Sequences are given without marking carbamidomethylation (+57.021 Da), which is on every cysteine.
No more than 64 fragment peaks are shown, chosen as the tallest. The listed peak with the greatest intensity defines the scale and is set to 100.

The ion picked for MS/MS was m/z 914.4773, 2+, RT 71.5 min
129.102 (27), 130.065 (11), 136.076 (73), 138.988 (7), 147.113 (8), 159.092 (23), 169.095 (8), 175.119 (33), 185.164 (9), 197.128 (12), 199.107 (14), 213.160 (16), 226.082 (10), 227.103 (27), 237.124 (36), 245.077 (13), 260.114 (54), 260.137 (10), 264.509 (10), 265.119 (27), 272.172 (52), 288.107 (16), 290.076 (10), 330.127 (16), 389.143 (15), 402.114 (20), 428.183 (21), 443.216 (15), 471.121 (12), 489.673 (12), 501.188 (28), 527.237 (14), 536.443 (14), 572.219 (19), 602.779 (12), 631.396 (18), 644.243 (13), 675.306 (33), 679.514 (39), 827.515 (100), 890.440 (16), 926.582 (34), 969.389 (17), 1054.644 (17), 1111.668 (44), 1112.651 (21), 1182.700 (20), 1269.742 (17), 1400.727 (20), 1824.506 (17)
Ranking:
* TYYMSAGQVPVPIVFR [0.99]
Modified residues: none
Calculated mass: 1826.9389 Da
Error: +0.6 ppm
Intensity explained: 39%
Backbone bonds with an ion: 10 of 15
Organism: Elysia crispata
Measured neutral mass: 1826.940 Da
Peak identities:
129.102 27 n/a
130.065 11 n/a
136.076 73 imm. Y
138.988 7 n/a
147.113 8 n/a
159.092 23 n/a
169.095 8 n/a
175.119 33 y1
185.164 9 n/a
197.128 12 n/a
199.107 14 n/a
213.160 16 n/a
226.082 10 n/a
227.103 27 n/a
237.124 36 a2
245.077 13 n/a
260.114 54 n/a
260.137 10 n/a
264.509 10 n/a
265.119 27 b2
272.172 52 n/a
288.107 16 n/a
290.076 10 n/a
330.127 16 n/a
389.143 15 n/a
402.114 20 n/a
428.183 21 b3
443.216 15 n/a
471.121 12 n/a
489.673 12 n/a
501.188 28 n/a
527.237 14 n/a
536.443 14 n/a
572.219 19 n/a
602.779 12 n/a
631.396 18 y5
644.243 13 n/a
675.306 33 n/a
679.514 39 n/a
827.515 100 y7
890.440 16 n/a
926.582 34 y8
969.389 17 n/a
1054.644 17 y9
1111.668 44 y10
1112.651 21 n/a
1182.700 20 y11
1269.742 17 y12
1400.727 20 n/a
1824.506 17 n/a

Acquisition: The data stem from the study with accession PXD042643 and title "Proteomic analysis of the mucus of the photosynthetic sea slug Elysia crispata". Sample species: Elysia crispata. The sample: material: mucus; time: adult. Proteins were cut into peptides with trypsin. Fragment spectra were generated by HCD and measured on Q Exactive.